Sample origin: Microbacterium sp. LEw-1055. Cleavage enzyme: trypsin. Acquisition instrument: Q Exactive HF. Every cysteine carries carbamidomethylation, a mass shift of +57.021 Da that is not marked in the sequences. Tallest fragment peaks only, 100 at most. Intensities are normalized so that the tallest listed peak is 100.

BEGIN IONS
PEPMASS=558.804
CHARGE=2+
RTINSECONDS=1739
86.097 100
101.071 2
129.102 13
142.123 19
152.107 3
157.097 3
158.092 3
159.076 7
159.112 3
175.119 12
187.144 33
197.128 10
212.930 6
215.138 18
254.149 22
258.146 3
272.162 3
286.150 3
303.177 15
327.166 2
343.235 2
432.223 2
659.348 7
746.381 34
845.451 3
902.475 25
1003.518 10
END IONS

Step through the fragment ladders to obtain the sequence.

With a charge of 2+, the precursor at m/z 558.804 amounts to 1115.593 Da as a neutral molecule.

y series, reading in from the C-terminus, initial value water plus a proton (19.018):
y1 175.119: +156.101 = R
y2 303.177: +128.058 = Q
y3 432.223: +129.046 = E
y5 659.348: +227.125 = a mass that would fit A + R, or L/I + N, or Q + V
y6 746.381: +87.033 = S
y7 845.451: +99.070 = V
y8 902.475: +57.024 = G
y9 1003.518: +101.043 = T
From the final y ion to the full peptide (MH+): 113.08 = L/I

b-ion ladder, read starting at the N-terminus, from a single proton (1.007):
b2 215.138: +214.131 = a mass that would fit L/I + T
b3 272.162: +57.024 = G

Combined: LTGVS[227.125 Da]EQR. These steps give only the mass of each gap. I and L are not distinguished.

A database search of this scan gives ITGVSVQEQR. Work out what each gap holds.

227.125 = VQ (calculated 227.127)
Whole peptide: calculated 1115.593 Da, measured 1115.593.

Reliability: near certain, 99%
Annotation: imm(L/I) 86.097, y6 746.381, a2 187.144, y8 902.475, b3-H2O 254.149, b2 215.138, y2 303.177, GV-CO internal 129.102, y1 175.119, b2-H2O 197.128, y9 1003.518, y5 659.348, TG internal 159.076, b3 272.162, y2-NH3 286.150, TGV internal 258.146, GV internal 157.097, y7 845.451, y1-NH3 158.092, y3 432.223, imm(Q) 101.071